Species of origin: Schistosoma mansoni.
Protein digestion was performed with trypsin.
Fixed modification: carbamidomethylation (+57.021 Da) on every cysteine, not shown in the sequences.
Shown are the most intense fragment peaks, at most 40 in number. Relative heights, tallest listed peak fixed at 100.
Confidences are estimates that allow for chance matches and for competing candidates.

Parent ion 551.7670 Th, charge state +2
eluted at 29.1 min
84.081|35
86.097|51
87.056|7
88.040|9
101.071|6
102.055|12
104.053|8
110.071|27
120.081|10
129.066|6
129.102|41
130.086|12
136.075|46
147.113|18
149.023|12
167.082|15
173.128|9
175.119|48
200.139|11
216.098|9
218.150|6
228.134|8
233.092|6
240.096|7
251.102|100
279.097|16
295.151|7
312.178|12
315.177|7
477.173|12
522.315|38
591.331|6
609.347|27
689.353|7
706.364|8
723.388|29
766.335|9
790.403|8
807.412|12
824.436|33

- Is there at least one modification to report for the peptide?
  No modifications to list.

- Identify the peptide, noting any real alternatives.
  DYTNSPLHR
Probability correct: 99%

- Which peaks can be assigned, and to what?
  175.119	y1
312.178	y2
522.315	y4
609.347	y5
723.388	y6
824.436	y7
279.097	b2
295.151	y2-NH3
591.331	y5-H2O
706.364	y6-NH3
807.412	y7-NH3
88.040	a1
251.102	a2
216.098	TN internal
86.097	immonium L/I
87.056	immonium N
110.071	immonium H
136.075	immonium Y

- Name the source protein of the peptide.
  Polypyrimidine tract binding protein, putative (A0A3Q0KMW9), residues 501 to 509.